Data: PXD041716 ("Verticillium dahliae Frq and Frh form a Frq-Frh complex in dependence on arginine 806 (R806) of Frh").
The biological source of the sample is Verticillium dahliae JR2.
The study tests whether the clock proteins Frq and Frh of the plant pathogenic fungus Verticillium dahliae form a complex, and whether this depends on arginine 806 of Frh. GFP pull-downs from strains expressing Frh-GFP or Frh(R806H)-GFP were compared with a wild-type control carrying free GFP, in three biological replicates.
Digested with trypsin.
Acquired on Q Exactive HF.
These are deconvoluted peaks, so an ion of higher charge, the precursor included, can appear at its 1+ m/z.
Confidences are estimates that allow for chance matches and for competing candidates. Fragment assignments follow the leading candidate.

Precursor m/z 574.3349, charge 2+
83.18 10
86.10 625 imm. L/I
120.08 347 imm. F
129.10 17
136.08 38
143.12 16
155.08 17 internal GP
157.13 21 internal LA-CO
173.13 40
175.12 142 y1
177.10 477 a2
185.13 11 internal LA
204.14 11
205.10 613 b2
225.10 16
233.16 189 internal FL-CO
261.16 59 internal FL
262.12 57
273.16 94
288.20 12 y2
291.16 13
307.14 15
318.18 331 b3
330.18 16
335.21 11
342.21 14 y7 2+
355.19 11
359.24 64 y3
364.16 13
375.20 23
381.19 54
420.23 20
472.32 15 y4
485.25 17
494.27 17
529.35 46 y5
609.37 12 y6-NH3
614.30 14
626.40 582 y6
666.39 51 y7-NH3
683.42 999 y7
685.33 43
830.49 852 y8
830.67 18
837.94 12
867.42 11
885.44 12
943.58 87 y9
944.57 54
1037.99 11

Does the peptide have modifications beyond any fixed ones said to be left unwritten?
The answer is no.

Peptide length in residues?
Residues: 11.

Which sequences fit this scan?
GFLFGPGLALR [very strong, 99%]

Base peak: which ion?
The peak at m/z 683.42 belongs to y7, i.e. the last 7 residues (GPGLALR), charge 1+.